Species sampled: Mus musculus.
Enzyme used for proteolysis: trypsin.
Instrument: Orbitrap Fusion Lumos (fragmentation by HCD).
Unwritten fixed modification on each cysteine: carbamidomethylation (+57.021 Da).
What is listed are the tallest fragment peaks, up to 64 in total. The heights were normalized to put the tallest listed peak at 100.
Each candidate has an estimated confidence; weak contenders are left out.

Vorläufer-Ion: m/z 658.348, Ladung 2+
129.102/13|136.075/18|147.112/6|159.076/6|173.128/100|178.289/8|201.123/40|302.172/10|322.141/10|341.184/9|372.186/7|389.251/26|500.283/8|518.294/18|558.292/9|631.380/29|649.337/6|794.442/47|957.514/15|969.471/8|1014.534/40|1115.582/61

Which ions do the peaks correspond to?
147.112 = y1, 389.251 = y2, 518.294 = y3, 631.380 = y4, 794.442 = y5, 957.514 = y6, 1014.534 = y7, 1115.582 = y8, 558.292 = y8 2+, 201.123 = b2, 302.172 = b3, 129.102 = y1-H2O, 500.283 = y3-H2O, 341.184 = b4-H2O, 173.128 = a2, 649.337 = p-H2O 2+, 159.076 = int TG, 322.141 = int TGY, 372.186 = int EK[GG], 136.075 = Y immonium

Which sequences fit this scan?
- SITGYYLEK[GG]K 0.99

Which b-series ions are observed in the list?
b2 and b3.

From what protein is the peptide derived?
Titin (Ttn, A2ASS6), residues 20215 to 20224.

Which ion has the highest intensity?
m/z 173.128 is assigned as a2, that is, the first 2 residues (SI), charge 1+, minus CO.